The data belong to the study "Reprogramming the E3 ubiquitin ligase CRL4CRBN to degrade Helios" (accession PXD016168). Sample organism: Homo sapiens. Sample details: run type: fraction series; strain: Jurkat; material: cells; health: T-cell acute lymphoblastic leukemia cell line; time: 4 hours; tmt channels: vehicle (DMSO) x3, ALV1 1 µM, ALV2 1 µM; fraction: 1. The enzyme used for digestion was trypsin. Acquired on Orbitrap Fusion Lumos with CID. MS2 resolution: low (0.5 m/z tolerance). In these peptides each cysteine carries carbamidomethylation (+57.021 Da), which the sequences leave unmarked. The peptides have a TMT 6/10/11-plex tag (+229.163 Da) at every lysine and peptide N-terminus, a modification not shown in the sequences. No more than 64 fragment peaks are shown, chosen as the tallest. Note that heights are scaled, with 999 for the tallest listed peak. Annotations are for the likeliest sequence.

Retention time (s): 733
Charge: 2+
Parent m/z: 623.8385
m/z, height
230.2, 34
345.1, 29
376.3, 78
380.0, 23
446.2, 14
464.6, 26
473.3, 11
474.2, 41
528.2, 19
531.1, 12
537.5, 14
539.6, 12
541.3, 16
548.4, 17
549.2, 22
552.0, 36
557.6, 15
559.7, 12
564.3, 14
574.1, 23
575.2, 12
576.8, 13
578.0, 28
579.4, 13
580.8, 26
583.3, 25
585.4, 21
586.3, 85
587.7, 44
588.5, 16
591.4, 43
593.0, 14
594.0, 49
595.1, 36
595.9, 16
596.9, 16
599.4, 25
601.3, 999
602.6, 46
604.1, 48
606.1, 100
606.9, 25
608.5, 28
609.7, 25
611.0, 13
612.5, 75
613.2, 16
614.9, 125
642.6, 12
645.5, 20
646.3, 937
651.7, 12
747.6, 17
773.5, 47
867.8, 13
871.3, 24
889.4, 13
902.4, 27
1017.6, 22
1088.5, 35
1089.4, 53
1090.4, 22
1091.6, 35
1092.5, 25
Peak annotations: 376.3: y1, 601.3: y3, 773.5: y5, 902.4: y6, 345.1: b1, 474.2: b2, 646.3: b4, 871.3: b6, 583.3: y3-H2O, 614.9: parent-H2O^2+
Interpretation: DEGDPQK (prob. 95%)
Modified residues: only the fixed ones
Mass error: +1.4 ppm
Bonds covered: 4 of 6
Protein match: Lymphoid enhancer-binding factor 1 (LEF1, Q9UJU2)
Location: 28-34
Order not shown by the fragments: G3-D4, P5-Q6